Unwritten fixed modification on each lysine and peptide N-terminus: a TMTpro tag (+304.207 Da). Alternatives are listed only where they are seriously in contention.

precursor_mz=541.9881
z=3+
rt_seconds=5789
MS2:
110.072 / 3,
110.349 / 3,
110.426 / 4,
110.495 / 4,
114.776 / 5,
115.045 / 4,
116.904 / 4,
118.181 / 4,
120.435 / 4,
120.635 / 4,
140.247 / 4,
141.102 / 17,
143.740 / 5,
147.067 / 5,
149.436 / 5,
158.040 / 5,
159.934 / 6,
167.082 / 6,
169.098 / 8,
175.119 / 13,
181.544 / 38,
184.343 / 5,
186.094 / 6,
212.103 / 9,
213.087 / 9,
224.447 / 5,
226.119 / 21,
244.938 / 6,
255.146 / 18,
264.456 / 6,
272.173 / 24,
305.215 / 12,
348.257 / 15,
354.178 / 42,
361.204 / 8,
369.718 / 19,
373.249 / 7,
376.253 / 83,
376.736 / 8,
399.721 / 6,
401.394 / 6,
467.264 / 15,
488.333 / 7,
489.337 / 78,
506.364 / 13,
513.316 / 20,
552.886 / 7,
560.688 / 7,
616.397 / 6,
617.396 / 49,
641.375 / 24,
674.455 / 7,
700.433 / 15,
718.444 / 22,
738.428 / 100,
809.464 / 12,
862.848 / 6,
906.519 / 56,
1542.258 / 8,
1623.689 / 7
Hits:
  ALQTPAPQQIPR	99%
Matched intensity: 73%
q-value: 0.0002
Species: Mus musculus
Residues the ladder does not order: Q9-I10
Annotation:
738.428  y6
376.253  b1
489.337  b2
906.519  y8
617.396  b3
354.178  int. PQQ
272.173  y2
641.375  y5
718.444  b4
226.119  int. PQ
513.316  y4
369.718  y6++
255.146  y2-NH3
141.102  int. PA-CO
348.257  a1
467.264  int. PQQI
700.433  b4-H2O
175.119  y1
809.464  y7
305.215  intact tag
361.204  y6-NH3++
169.098  int. PA

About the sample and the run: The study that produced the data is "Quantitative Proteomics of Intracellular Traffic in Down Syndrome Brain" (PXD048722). Sample source (organism): Mus musculus. Recorded for this sample: strain: Ts65Dn x B6C3F1 offspring; material: cerebral cortex synaptic fraction; extract: Triton-insoluble synaptic fraction. The proteins underwent trypsin digestion. The data come from Orbitrap Fusion.